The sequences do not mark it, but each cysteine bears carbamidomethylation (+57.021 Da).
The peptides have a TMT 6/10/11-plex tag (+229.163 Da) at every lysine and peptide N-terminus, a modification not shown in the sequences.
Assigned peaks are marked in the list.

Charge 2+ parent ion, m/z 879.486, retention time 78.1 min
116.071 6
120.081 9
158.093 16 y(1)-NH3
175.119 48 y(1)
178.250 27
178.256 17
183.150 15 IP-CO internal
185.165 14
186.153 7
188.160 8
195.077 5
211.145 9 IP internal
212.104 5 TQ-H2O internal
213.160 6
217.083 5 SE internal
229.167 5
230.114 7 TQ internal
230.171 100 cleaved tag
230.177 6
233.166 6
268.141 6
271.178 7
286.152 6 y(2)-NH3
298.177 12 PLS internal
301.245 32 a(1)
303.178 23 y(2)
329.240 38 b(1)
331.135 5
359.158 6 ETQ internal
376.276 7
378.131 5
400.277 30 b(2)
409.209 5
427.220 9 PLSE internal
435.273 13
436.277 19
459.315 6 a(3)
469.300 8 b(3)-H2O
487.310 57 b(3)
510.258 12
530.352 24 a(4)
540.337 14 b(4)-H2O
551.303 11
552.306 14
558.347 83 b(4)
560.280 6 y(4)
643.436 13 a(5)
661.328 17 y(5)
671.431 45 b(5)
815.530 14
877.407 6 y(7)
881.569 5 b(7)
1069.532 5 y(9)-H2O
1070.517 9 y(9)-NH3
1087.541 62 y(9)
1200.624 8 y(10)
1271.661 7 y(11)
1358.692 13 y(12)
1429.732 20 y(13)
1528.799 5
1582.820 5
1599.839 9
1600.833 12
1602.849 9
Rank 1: VASAIPLSETQEQR [99%]
Modified residues: only the fixed ones
Chemical formula: C72[13C]4H129N20[15N]O26
Monoisotopic mass: 1756.9522 Da
Bond coverage: 10 of 13
From protein: ATP synthase subunit delta (atpH, B8FZ37)
Species: Desulfitobacterium hafniense
Residues whose order the peaks leave open: P6-L7, S8-E9, Q11-E12

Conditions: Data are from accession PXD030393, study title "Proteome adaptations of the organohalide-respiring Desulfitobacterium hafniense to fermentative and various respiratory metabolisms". Origin (species): Desulfitobacterium hafniense DCB-2. The proteins had been digested by trypsin. Instrument and fragmentation method: Orbitrap Fusion Lumos, HCD.